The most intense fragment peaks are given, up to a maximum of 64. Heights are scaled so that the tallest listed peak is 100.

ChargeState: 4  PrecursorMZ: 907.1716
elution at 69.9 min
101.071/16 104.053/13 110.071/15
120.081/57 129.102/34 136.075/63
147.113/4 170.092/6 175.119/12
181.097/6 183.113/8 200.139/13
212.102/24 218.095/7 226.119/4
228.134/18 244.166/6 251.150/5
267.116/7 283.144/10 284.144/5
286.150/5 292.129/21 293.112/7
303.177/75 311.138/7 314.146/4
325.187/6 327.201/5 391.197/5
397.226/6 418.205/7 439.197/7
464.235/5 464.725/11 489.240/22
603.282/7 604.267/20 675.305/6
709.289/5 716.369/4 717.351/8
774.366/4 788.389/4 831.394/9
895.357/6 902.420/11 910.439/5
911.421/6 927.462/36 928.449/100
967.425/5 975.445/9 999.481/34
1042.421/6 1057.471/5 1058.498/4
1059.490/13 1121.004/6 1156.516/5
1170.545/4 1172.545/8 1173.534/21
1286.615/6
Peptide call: none found
Measured neutral mass: 3624.657 Da

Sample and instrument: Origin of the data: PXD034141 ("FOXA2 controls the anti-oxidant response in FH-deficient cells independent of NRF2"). The sample was prepared from Mus musculus. The sample: strain: Fh1-/- clone 1 cell line; material: cells; genotype: Fh1 knockout; time: 48 hours culture; extract: RIME immunoprecipitation, on-bead tryptic digest. The protein sample was treated with trypsin for digestion. Run on Q Exactive HF, fragmented with HCD.